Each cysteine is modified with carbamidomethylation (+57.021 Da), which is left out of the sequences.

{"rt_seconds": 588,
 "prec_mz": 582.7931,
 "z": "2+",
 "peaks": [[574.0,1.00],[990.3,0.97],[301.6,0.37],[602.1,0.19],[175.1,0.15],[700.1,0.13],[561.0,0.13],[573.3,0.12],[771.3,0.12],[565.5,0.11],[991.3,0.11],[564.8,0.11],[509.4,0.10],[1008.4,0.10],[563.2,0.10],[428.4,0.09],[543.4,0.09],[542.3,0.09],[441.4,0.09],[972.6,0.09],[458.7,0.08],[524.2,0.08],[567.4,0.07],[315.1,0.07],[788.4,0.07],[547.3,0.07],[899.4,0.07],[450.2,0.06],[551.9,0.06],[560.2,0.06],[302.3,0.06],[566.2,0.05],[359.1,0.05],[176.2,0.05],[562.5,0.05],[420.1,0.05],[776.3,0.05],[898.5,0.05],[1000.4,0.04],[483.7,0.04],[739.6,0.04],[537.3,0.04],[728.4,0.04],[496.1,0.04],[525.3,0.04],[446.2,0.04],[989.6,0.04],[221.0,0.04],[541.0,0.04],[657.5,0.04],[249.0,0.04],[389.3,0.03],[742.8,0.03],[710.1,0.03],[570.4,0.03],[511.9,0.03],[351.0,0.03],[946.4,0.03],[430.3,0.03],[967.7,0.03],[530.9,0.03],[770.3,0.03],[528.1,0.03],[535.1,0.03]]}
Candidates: {"FTQADGRVDR": 0.99}
Calculated mass: 1163.5683 Da
Backbone bonds with an ion: 6 of 9
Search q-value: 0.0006
Species: Trichococcus patagoniensis
Stretches of unproven order: A4-D5, G6-R7, V8-D9
Marked peaks:
175.1: y1
301.6: y5²⁺
788.4: y7
458.7: y8²⁺
509.4: y9²⁺
249.0: b2
563.2: b5
776.3: b7
990.3: b9
528.1: y4-NH3
770.3: y7-H2O
771.3: y7-NH3
899.4: y8-NH3
1000.4: y9-NH3
359.1: b3-H2O
430.3: b4-H2O
221.0: a2
420.1: a4
602.1: b6-H2O or y5
574.0: precursor-H2O²⁺
991.3: b9 13C

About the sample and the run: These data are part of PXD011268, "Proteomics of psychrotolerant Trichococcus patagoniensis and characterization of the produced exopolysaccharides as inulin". The sample analysed here came from Trichococcus patagoniensis. Proteins were cut into peptides with trypsin. Instrument used: LTQ Orbitrap. Fragmentation used: CID. Fragments were measured at unit resolution, so match them within 0.5 m/z.